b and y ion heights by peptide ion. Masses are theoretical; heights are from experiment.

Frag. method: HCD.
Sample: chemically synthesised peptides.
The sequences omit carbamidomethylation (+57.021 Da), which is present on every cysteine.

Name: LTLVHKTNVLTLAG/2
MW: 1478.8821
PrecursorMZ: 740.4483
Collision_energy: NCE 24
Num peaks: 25
147.076 60 y2
215.139 280 b2
260.160 110 y3
328.223 90 b3
361.208 130 y4
427.292 70 b4
474.292 60 y5
503.806 120 b9²⁺
527.306 30 y10²⁺
560.348 280 b10²⁺
564.350 120 b5
573.361 40 y6
576.840 40 y11²⁺
610.872 709 b11²⁺
633.382 40 y12²⁺
667.414 999 b12²⁺
683.906 50 y13²⁺
702.932 969 b13²⁺
793.493 30 b7
907.536 80 b8
1006.604 220 b9
1053.605 160 y10
1119.688 320 b10
1152.674 40 y11
1220.736 110 b11

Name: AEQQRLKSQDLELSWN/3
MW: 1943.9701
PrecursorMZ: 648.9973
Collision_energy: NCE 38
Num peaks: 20
133.061 999 y1
201.087 170 b2
319.140 140 y2
329.146 80 b3
457.204 20 b4
471.262 50 b8²⁺
535.291 70 b9²⁺
592.805 210 b10²⁺
613.305 240 b5
649.347 130 b11²⁺
713.868 90 b12²⁺
726.389 230 b6
770.410 50 b13²⁺
813.926 20 b14²⁺
854.484 150 b7
941.516 70 b8
1069.575 40 b9
1184.602 90 b10
1297.686 30 b11
1426.729 30 b12

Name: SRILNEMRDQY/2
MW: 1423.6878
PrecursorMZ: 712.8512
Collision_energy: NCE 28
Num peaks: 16
182.081 50 y1
244.140 70 b2
310.140 30 y2
422.721 20 b7²⁺
470.309 50 b4
500.771 70 b8²⁺
558.285 779 b9²⁺
581.268 40 y4
584.352 20 b5
622.314 160 b10²⁺
712.308 999 y5
841.351 30 y6
844.435 40 b7
955.394 140 y7
1068.478 110 y8
1181.562 170 y9

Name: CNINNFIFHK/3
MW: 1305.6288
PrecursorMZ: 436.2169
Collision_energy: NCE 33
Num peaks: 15
147.113 659 y1
272.666 30 y4²⁺
275.081 979 b2
284.172 889 y2
346.200 40 y5²⁺
388.165 539 b3
403.221 40 y6²⁺
431.240 999 y3
460.243 40 y7²⁺
502.208 250 b4
544.324 739 y4
616.251 350 b5
691.393 200 y5
805.436 70 y6
919.478 120 y7

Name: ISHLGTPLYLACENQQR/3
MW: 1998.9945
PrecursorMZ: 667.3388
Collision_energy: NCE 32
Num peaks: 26
175.119 170 y1
303.178 160 y2
338.182 130 b3
353.698 130 b7²⁺
410.240 70 b8²⁺
417.680 160 y6²⁺
431.236 120 y3
451.266 110 b4
453.198 40 y7²⁺
491.771 200 b9²⁺
508.288 60 b5
509.740 30 y8²⁺
545.279 420 y4
548.313 70 b10²⁺
609.336 330 b6
674.322 430 y5
706.388 80 b7
728.369 10 b13²⁺
819.472 569 b8
834.352 979 y6
905.389 999 y7
982.536 490 b9
1018.473 270 y8
1095.620 60 b10
1166.657 50 b11
1181.537 80 y9

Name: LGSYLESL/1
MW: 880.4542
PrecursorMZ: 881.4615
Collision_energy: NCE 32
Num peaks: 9
132.102 80 y1
171.113 180 b2
219.134 430 y2
258.145 669 b3
348.177 70 y3
421.208 999 b4
534.292 210 b5
663.335 120 b6
750.367 70 b7